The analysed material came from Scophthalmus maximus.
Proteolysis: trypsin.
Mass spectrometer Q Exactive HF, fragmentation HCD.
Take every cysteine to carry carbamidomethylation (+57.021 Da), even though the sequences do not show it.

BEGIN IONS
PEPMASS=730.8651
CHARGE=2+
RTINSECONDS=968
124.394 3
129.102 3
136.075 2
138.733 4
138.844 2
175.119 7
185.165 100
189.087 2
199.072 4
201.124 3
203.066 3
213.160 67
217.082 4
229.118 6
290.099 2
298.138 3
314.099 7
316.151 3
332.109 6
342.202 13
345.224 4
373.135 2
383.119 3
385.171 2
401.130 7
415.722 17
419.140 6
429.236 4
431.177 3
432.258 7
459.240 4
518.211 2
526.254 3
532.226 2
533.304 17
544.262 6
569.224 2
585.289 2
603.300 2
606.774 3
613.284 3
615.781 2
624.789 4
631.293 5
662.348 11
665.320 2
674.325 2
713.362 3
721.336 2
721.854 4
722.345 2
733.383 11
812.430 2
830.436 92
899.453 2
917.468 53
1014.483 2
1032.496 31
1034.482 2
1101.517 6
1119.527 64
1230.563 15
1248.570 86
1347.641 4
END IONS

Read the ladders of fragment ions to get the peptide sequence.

Precursor neutral mass is 1459.716 Da (m/z 730.8651, charge state 2+).

y ladder from the C-terminus, baseline water + proton = 19.018:
y1 175.119: +156.101 = R
y3 345.224: +170.105 = a gap, perhaps A + V, or G + L/I
y4 432.258: +87.034 = S
y5 533.304: +101.046 = T
y6 662.348: +129.044 = E
y7 733.383: +71.035 = A
y8 830.436: +97.053 = P
y9 917.468: +87.032 = S
y10 1032.496: +115.028 = D
y11 1119.527: +87.031 = S
y12 1248.570: +129.043 = E
y13 1347.641: +99.071 = V
MH+ - last y ion: 113.08 = L/I

The b series is read from the N-terminus and starts from a proton (1.007):
b2 213.160: +212.153 = a gap, perhaps L/I + V
b3 342.202: +129.042 = E
b4 429.236: +87.034 = S
b5 544.262: +115.026 = D
b6 631.293: +87.031 = S

That gives LVESDSPAETS<gap 170.105>R; these steps do not settle the rest. Leu and Ile weigh the same, so both are written L.

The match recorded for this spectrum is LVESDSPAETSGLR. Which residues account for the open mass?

170.105: GL, 170.106 by calculation
Total: 1459.715 Da calculated, 1459.716 Da from the precursor.

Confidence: 0.99
Peaks accounted for: 175.119: y1, 185.165: a2, 189.087: internal TS, 199.072: internal ES-H2O, 201.124: internal VE-CO, 203.066: internal SD, 213.160: b2, 217.082: internal ES, 229.118: internal VE, 290.099: internal SDS, 298.138: internal PAE, 314.099: internal ESD-H2O, 316.151: internal VES, 332.109: internal ESD, 342.202: b3, 345.224: y3, 385.171: internal SPAE, 415.722: y8^2, 419.140: internal ESDS, 429.236: b4, 431.177: internal VESD, 432.258: y4, 459.240: y9^2, 526.254: b5-H2O, 533.304: y5, 544.262: b5, 603.300: a6, 613.284: b6-H2O, 615.781: y12-H2O^2, 624.789: y12^2, 631.293: b6, 662.348: y6, 665.320: y13-H2O^2, 674.325: y13^2, 721.854: precursor-H2O^2, 722.345: precursor-NH3^2, 733.383: y7, 812.430: y8-H2O, 830.436: y8, 899.453: y9-H2O, 917.468: y9, 1014.483: y10-H2O, 1032.496: y10, 1101.517: y11-H2O, 1119.527: y11, 1230.563: y12-H2O, 1248.570: y12, 1347.641: y13